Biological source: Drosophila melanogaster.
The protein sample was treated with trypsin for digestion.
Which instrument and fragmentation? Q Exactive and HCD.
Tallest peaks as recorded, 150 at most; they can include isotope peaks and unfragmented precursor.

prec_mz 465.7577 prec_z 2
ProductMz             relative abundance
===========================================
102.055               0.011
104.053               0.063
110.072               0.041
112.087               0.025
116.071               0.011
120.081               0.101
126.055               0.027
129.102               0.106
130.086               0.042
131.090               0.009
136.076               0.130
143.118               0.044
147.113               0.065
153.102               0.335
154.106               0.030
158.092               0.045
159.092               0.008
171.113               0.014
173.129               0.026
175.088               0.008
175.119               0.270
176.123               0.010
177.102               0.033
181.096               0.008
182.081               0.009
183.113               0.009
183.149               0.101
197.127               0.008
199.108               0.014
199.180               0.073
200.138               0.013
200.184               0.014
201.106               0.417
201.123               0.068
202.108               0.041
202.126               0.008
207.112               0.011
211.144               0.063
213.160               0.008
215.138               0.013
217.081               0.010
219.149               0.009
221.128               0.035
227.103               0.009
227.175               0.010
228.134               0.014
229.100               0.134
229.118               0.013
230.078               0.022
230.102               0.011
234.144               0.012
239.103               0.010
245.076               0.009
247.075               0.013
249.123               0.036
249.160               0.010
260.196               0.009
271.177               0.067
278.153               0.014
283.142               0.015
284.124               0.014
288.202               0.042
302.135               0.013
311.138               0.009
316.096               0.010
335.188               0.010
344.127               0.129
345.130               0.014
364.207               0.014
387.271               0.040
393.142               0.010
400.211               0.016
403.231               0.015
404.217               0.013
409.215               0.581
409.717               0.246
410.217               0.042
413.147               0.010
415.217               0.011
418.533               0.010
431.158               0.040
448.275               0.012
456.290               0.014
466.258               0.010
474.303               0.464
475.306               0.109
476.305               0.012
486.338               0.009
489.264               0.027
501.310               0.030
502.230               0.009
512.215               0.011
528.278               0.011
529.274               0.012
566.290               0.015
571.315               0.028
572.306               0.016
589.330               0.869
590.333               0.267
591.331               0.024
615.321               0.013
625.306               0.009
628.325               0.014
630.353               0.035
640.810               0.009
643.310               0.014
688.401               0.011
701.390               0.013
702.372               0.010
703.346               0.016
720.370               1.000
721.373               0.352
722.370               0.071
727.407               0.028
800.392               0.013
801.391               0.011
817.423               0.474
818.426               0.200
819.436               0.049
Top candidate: IPMDSVLR (confidence 99%)
Modifications: none
Molecular formula: C40H71N11O12S
Theoretical neutral mass: 929.5004 Da
Explained intensity: 77%
Bond coverage: 7 of 7
Species: Drosophila melanogaster
Order not shown by the fragments: none
Marked peaks: 104.05 (imm(M)); 112.09 (imm(R-NH3)); 158.09 (y1-NH3+); 175.12 (y1+); 176.12 (y1+ M+1); 183.15 (a2+); 201.11 (int PM-CO); 202.11 (int PM-CO M+1); 211.14 (b2+); 213.16 (int VL); 229.10 (int PM); 230.10 (int PM M+1); 247.08 (int MD); 271.18 (y2-NH3+); 284.12 (int DSV-H2O); 288.20 (y2+); 302.14 (int DSV); 344.13 (int PMD); 345.13 (int PMD M+1); 387.27 (y3+); 400.21 (y7-H2O++); 409.22 (y7++); 409.72 (y7++ M+1); 410.22 (y7++ M+2); 415.22 (int DSVL); 431.16 (int PMDS); 456.29 (y4-H2O+); 474.30 (y4+); 475.31 (y4+ M+1); 476.31 (y4+ M+2); 571.32 (y5-H2O+); 572.31 (y5-NH3+); 589.33 (y5+); 590.33 (y5+ M+1); 591.33 (y5+ M+2); 615.32 (a6+); 625.31 (b6-H2O+); 643.31 (b6+); 703.35 (y6-NH3+); 720.37 (y6+); 721.37 (y6+ M+1); 722.37 (y6+ M+2); 800.39 (y7-NH3+); 801.39 (y7-NH3+ M+1); 817.42 (y7+); 818.43 (y7+ M+1); 819.44 (y7+ M+2)